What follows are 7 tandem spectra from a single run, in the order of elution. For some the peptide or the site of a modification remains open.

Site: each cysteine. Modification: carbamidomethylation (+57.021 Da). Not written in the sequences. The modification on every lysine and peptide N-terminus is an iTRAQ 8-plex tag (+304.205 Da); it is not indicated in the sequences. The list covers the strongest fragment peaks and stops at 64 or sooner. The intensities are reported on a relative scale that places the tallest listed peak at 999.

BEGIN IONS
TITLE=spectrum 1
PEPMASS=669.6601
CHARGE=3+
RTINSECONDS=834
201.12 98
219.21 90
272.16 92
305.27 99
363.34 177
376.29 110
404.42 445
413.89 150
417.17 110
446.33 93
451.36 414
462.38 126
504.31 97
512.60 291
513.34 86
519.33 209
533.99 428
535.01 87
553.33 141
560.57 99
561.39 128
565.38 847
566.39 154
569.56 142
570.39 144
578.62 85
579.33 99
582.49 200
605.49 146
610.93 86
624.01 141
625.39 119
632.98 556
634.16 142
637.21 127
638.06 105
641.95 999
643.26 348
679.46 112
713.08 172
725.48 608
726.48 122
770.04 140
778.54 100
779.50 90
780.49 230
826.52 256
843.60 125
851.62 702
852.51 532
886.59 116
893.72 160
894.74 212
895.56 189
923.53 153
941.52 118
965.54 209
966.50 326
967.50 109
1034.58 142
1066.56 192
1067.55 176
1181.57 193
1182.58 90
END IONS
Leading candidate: VDCTANTN[Deamidated]TCNK
Estimated confidence: 85%
Other candidates: VDCTAN[Deamidated]TNTCNK [10%]
The doubt is over which residue is modified.
Bond coverage: 11 of 11
Fragment ions (first sequence):
- 451.36: y1
- 565.38: y2
- 725.48: y3
- 363.34: y3++
- 826.52: y4
- 413.89: y4++
- 941.52: y5
- 404.42: b1
- 519.33: b2
- 679.46: b3
- 780.49: b4
- 851.62: b5
- 965.54: b6
- 1066.56: b7
- 533.99: b7++
- 1181.57: b8
- 641.95: b9++
- 923.53: y5-H2O
- 582.49: b8-H2O++
- 632.98: b9-H2O++
- 713.08: b10-H2O++
- 770.04: b11-H2O++
- 376.29: a1
- 566.39: y2 isotope
- 726.48: y3 isotope
- 1182.58: b8 isotope

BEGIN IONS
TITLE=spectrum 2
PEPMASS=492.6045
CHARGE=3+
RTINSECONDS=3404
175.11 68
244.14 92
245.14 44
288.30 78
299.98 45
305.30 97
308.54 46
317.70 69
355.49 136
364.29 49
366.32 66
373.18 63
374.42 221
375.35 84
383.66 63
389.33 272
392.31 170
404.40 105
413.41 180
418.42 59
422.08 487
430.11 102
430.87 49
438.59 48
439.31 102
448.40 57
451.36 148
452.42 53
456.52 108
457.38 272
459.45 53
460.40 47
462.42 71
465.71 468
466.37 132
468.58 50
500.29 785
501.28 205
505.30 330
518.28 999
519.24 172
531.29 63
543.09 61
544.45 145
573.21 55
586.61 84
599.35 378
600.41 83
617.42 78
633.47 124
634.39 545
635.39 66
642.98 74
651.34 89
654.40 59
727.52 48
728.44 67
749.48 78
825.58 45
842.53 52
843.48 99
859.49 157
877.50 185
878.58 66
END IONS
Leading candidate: SLED[Dehydrated]QVETLR
Estimated confidence: 70%
Other candidates: SLEDQVE[Dehydrated]TLR [5%]
The doubt is over which residue is modified.
Fragment ions (first sequence):
- 175.11: y1
- 288.30: y2
- 389.33: y3
- 518.28: y4
- 617.42: y5
- 373.18: y6++
- 422.08: y7++
- 392.31: b1
- 505.30: b2
- 634.39: b3
- 859.49: b5
- 544.45: b7++
- 651.34: b9++
- 500.29: y4-H2O
- 728.44: y6-NH3
- 519.24: y4 isotope
- 635.39: b3 isotope

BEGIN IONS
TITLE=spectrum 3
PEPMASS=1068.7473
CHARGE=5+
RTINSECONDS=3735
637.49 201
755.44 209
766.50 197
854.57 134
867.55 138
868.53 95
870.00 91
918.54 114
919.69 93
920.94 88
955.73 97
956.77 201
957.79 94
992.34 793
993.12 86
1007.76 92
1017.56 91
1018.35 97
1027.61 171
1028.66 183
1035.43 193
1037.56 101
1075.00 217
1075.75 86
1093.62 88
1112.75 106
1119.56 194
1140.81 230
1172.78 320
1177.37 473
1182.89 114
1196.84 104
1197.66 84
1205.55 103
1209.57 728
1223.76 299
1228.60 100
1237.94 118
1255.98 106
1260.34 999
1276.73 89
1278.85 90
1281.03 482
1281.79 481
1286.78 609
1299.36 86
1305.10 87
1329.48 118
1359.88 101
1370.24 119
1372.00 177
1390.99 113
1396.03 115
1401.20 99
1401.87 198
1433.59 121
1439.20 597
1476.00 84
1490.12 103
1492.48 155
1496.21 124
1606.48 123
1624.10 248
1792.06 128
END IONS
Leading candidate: EFM[Oxidation]DLYSHLVPVYDVEPLEKITDAYLDQYLWYEADK
Estimated confidence: 75%
Fragment ions:
- 637.49: y3
- 766.50: y4
- 1228.60: y7
- 1606.48: y21++
- 1119.56: b6
- 1299.36: b19++

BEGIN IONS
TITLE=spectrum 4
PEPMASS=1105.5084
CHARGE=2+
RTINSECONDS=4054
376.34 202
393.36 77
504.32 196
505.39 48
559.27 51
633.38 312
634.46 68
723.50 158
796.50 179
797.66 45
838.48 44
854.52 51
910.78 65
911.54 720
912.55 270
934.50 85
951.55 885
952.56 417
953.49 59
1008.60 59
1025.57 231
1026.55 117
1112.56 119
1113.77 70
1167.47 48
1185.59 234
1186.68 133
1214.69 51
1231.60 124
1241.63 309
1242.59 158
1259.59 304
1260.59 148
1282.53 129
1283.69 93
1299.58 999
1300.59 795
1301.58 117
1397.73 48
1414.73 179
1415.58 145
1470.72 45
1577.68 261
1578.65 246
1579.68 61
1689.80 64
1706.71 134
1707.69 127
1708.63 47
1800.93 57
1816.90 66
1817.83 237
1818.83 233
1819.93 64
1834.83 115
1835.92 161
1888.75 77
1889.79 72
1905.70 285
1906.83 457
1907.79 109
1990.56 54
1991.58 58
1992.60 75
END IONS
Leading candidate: AQEYDNSFPNW[Dioxidation]EFAR
Estimated confidence: 90%
Bond coverage: 11 of 14
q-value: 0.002
Fragment ions:
- 393.36: y3
- 854.52: y6
- 951.55: y7
- 1185.59: y9
- 1299.58: y10
- 1414.73: y11
- 1577.68: y12
- 1706.71: y13
- 1834.83: y14
- 376.34: b1
- 504.32: b2
- 633.38: b3
- 796.50: b4
- 911.54: b5
- 1025.57: b6
- 1112.56: b7
- 1259.59: b8
- 1470.72: b10
- 1817.83: b12
- 934.50: y7-NH3
- 1167.47: y9-H2O
- 1282.53: y10-NH3
- 1397.73: y11-NH3
- 1689.80: y13-NH3
- 1816.90: y14-H2O
- 1008.60: b6-NH3
- 1241.63: b8-H2O
- 1800.93: b12-NH3
- 1231.60: a8
- 634.46: b3 isotope
- 797.66: b4 isotope
- 912.55: b5 isotope
- 952.56: y7 isotope
- 1026.55: b6 isotope
- 1186.68: y9 isotope
- 1260.59: b8 isotope
- 1283.69: y10-NH3 isotope
- 1300.59: y10 isotope
- 1415.58: y11 isotope
- 1578.65: y12 isotope
- 1707.69: y13 isotope
- 1818.83: b12 isotope
- 1835.92: y14 isotope

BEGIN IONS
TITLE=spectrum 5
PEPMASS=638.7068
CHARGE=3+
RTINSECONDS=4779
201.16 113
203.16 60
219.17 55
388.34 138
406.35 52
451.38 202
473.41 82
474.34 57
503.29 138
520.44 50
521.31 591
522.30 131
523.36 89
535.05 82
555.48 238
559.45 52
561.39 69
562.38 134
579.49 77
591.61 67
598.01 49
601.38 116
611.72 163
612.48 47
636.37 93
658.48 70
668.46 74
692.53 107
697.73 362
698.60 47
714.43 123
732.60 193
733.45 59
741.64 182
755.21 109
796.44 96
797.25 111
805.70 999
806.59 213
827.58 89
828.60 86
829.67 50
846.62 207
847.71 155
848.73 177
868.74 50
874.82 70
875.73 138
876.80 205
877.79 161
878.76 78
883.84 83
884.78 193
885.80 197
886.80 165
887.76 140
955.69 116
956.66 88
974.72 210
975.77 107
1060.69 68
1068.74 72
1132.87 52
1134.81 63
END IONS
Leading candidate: none found

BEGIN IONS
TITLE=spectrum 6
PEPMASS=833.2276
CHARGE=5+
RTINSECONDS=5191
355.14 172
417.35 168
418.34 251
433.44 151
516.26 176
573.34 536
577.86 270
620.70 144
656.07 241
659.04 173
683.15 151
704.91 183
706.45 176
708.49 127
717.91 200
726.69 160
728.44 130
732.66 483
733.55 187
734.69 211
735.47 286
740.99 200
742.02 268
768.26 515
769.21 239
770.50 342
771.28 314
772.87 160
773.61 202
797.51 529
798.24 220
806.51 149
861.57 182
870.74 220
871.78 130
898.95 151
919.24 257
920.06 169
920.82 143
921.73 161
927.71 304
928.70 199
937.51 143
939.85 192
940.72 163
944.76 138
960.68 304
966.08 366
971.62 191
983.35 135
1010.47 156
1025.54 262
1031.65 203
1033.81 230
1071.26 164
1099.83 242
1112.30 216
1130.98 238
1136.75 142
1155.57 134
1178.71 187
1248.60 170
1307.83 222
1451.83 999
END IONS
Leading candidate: KQPM[Oxidation]ALAVALTESGEASGELFW[Dioxidation]DDGESLGVLER
Estimated confidence: 30%
Other candidates: KQP[Oxidation]MALAVALTESGEASGELFW[Dioxidation]DDGESLGVLER [5%]
The doubt is over which residue is modified.
Fragment ions (first sequence):
- 417.35: y3
- 516.26: y4
- 573.34: y5
- 773.61: y7
- 898.95: y15++
- 927.71: y16++
- 1071.26: y19++
- 1099.83: y20++
- 433.44: b2++
- 683.15: b7++
- 732.66: b8++
- 768.26: b9++
- 939.85: b12++
- 983.35: b13++
- 1155.57: b17++
- 1248.60: b19++

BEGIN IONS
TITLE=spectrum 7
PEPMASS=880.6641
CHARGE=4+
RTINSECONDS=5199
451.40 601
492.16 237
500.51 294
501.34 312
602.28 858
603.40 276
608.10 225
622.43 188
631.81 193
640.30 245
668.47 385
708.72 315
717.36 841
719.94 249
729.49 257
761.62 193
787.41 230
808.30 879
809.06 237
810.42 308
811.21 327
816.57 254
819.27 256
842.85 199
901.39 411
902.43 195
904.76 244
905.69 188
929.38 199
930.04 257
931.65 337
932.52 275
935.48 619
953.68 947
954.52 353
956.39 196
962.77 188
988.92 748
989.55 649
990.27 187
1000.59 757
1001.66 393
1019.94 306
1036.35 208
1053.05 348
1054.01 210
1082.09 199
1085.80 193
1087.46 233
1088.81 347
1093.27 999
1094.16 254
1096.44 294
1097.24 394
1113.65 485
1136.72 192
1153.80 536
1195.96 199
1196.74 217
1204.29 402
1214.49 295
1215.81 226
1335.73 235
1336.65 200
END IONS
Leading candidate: STFFNVLTNSQASAENFPFCTIDPNESR and a sodium ion in place of a proton (+21.982 Da), position not fixed by the fragments
Estimated confidence: 90%
Fragment ions:
- 602.28: y5
- 717.36: y6
- 931.65: y8
- 1335.73: y11
- 668.47: y11++
- 988.92: y17++
- 1053.05: y18++
- 1096.44: y19++
- 1153.80: y20++
- 1204.29: y21++
- 640.30: b3
- 787.41: b4
- 1000.59: b6
- 1113.65: b7
- 962.77: b15++
- 1019.94: b16++
- 1093.27: b17++
- 622.43: b3-H2O
- 1196.74: b8-H2O
- 953.68: y16++ or b15-H2O++
- 603.40: y5 isotope
- 1001.66: b6 isotope
- 1336.65: y11 isotope

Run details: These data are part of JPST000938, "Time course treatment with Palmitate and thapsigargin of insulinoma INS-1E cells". Source organism: Rattus rattus. Sample details: material: INS-1E insulinoma cells; strain: INS-1E. Protease: trypsin. Spectra from LTQ Orbitrap Velos, fragmentation method CID. The fragment scans are low resolution (about ±0.5 m/z).